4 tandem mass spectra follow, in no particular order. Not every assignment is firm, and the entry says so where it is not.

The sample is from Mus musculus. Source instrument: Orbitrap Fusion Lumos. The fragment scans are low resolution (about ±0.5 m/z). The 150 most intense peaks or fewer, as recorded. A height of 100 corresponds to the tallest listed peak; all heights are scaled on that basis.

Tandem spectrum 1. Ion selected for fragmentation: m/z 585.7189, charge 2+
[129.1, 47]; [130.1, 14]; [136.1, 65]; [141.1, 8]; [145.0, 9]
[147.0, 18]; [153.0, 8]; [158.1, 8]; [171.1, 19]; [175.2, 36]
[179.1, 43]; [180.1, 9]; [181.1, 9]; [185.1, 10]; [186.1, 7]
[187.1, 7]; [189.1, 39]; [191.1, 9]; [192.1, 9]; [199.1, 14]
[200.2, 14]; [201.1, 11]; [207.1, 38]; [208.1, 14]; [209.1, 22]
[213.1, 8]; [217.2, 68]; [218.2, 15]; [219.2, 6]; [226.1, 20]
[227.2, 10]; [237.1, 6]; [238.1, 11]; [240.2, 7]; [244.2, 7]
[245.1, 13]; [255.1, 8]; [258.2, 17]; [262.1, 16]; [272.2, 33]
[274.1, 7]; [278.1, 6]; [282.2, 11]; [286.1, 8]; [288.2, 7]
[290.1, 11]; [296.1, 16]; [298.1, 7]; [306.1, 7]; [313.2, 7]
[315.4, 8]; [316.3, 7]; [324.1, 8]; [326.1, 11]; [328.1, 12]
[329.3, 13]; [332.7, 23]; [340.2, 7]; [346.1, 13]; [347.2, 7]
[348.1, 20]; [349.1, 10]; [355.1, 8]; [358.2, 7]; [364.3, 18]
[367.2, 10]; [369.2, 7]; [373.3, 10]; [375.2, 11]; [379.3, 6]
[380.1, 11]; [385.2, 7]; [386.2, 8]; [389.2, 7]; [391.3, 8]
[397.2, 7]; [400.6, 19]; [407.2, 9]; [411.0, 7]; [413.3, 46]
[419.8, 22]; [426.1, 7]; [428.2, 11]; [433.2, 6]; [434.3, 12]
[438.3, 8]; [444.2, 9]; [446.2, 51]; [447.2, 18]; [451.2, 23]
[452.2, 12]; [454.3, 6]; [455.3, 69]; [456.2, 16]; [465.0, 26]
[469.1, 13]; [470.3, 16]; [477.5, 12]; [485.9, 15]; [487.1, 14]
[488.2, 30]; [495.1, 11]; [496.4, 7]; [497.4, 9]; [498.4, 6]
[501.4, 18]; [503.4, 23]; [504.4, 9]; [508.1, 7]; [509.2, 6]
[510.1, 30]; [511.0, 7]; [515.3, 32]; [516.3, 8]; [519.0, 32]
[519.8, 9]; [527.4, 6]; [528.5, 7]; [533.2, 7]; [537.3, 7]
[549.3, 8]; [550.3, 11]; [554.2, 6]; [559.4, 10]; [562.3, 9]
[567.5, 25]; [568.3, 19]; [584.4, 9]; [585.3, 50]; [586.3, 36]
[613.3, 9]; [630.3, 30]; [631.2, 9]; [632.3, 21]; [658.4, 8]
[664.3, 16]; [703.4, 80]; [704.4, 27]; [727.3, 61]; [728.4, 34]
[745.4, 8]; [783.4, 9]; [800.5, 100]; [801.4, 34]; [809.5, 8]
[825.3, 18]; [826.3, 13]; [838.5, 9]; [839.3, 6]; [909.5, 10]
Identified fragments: 175.2 [y1], 262.1 [y2], 446.2 [y4], 613.3 [y5], 825.3 [y7], 413.3 [y7^2], 217.2 [b2], 346.1 [b3], 158.1 [y1-NH3], 244.2 [y2-H2O], 515.3 [y5-H3PO4], 630.3 [y6-H3PO4], 727.3 [y7-H3PO4], 199.1 [b2-H2O], 328.1 [b3-H2O], 189.1 [a2], 447.2 [y4+i], 516.3 [y5-H3PO4+i], 631.2 [y6-H3PO4+i]
Call: TDEPDS(+79.97)PSSR (99%)

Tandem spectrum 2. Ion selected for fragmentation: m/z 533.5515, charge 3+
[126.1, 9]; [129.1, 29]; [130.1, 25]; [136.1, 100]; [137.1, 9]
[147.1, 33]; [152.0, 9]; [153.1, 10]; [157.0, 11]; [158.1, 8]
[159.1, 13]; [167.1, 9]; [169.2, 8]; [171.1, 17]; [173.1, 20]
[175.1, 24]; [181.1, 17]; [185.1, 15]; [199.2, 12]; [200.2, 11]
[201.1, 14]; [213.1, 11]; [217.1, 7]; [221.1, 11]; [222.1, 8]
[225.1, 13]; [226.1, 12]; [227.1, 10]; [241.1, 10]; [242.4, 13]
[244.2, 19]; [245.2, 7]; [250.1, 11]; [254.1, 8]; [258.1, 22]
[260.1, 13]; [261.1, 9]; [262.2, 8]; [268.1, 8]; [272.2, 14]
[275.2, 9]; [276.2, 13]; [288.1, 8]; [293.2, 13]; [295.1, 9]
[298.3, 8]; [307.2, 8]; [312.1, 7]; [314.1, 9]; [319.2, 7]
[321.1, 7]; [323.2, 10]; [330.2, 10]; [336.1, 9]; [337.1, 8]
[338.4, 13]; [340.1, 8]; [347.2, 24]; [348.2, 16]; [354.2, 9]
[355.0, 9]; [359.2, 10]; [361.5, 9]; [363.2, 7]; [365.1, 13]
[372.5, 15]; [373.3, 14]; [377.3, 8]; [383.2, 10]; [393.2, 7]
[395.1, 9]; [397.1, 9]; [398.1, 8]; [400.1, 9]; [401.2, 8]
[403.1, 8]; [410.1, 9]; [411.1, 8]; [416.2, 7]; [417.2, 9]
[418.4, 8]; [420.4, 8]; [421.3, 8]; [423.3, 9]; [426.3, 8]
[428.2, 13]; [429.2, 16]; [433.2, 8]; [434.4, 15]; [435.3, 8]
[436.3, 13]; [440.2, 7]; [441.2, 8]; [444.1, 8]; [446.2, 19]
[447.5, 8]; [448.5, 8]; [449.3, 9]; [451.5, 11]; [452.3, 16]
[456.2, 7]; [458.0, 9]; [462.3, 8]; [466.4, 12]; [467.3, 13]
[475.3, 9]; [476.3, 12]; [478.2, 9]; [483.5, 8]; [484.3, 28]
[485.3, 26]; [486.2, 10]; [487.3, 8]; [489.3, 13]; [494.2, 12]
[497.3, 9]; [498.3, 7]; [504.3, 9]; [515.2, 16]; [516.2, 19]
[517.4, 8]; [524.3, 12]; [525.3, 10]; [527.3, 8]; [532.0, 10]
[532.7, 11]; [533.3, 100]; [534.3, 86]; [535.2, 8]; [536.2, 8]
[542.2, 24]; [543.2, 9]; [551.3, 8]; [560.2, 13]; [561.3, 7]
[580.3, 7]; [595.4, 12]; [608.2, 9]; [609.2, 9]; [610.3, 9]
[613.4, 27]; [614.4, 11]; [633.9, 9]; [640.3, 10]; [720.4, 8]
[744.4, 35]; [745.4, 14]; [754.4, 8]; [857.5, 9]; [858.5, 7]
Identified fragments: 147.1 [y1], 260.1 [y2], 347.2 [y3], 484.3 [y4], 744.4 [y6], 857.5 [y7], 608.2 [y10^2], 129.1 [y1-H2O], 745.4 [y6+i]
Call: ES(+79.97)SDENLMEHSLK (55%); alternatively ESS(+79.97)DENLMEHSLK (45%)
Localization is not certain.

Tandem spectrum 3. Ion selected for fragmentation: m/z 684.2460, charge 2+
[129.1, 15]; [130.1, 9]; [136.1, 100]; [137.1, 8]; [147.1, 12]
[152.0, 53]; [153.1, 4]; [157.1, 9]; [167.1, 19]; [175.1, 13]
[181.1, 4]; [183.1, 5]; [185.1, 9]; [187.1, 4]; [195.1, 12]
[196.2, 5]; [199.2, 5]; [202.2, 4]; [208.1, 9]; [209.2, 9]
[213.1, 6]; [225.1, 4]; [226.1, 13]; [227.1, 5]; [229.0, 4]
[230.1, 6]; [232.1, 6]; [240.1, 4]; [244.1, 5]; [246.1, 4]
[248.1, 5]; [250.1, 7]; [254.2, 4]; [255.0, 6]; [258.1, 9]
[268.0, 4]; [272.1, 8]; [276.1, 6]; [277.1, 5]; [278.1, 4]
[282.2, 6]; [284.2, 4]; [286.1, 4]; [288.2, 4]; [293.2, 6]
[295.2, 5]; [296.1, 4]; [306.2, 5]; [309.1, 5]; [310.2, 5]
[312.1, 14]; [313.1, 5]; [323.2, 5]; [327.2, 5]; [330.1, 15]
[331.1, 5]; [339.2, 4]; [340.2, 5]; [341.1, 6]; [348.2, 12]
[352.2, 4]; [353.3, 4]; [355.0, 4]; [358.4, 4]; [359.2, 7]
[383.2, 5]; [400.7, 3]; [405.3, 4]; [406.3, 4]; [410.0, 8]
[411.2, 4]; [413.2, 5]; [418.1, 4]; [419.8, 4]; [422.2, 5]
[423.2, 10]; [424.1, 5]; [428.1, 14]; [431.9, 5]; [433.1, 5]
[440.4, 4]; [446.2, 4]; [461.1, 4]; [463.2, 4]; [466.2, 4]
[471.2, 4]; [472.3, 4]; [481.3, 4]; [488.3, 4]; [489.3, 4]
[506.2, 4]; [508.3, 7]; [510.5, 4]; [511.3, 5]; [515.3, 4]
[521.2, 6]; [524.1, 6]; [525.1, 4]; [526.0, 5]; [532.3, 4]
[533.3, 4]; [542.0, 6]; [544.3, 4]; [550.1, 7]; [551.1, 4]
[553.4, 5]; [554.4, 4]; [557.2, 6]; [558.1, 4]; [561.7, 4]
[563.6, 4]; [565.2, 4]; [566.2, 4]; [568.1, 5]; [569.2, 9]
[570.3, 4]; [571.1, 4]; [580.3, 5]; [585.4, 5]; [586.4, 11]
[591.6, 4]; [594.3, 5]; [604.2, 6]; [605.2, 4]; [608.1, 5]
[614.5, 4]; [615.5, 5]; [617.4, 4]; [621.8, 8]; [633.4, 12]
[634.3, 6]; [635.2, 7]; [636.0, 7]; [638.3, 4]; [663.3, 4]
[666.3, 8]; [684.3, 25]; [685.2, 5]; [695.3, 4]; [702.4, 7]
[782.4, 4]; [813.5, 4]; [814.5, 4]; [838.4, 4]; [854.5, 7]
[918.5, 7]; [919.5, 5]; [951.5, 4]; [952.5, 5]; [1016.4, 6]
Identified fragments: nothing assigned
Call: unassigned

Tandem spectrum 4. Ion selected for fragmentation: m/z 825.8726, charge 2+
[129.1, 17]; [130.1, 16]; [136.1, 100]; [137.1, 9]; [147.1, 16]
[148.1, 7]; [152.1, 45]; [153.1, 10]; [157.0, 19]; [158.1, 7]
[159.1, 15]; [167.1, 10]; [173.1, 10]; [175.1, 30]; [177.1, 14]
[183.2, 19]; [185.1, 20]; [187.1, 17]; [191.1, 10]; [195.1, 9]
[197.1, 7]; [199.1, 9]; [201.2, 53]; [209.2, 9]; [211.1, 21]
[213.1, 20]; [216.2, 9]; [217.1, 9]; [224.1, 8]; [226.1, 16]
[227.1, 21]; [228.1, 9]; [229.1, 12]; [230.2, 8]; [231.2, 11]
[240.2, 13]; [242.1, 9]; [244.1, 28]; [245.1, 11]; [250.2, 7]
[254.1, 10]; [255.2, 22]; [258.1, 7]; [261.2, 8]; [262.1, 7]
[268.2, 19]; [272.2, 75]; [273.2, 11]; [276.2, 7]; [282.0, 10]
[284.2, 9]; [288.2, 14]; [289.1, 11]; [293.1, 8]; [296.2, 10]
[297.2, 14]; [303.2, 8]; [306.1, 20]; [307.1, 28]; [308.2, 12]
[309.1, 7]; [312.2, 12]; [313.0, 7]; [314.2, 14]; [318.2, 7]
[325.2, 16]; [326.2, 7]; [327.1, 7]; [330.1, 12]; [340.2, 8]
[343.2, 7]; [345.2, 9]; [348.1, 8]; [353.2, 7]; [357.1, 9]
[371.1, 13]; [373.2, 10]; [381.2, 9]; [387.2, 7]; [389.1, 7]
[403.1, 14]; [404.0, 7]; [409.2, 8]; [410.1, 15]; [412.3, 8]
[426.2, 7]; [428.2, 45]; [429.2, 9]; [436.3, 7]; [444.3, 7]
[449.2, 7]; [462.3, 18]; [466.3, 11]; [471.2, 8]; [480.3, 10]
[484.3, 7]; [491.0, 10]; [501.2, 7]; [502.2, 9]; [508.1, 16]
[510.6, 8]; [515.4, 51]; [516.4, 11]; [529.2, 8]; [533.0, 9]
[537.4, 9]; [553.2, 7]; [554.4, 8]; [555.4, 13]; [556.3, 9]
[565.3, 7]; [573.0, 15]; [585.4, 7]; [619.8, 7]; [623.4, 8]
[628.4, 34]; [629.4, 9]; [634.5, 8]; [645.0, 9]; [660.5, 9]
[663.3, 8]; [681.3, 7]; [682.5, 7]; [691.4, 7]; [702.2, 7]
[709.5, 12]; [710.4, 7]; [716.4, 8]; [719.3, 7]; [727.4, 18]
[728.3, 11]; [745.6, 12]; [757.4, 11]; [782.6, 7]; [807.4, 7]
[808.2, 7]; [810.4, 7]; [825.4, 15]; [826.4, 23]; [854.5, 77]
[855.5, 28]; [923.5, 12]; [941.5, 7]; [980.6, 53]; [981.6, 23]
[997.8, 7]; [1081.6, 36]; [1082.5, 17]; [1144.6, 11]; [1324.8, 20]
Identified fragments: 175.1 [y1], 272.2 [y2], 428.2 [y4], 515.4 [y5], 628.4 [y6], 757.4 [y7], 854.5 [y8], 229.1 [b2], 343.2 [b4], 255.2 [y2-NH3], 353.2 [y3-H2O], 923.5 [y9-H3PO4], 980.6 [y10-H3PO4], 1081.6 [y11-H3PO4], 634.5 [y13-H3PO4^2], 1324.8 [y14-H3PO4], 211.1 [b2-H2O], 268.2 [b3-H2O], 325.2 [b4-H2O], 201.2 [a2], 258.1 [a3], 444.3 [a5], 429.2 [y4+i], 516.4 [y5+i], 629.4 [y6+i], 855.5 [y8+i], 981.6 [y10-H3PO4+i], 1082.5 [y11-H3PO4+i]
Call: EVGGETGS(+79.97)PELSGVPR (99%)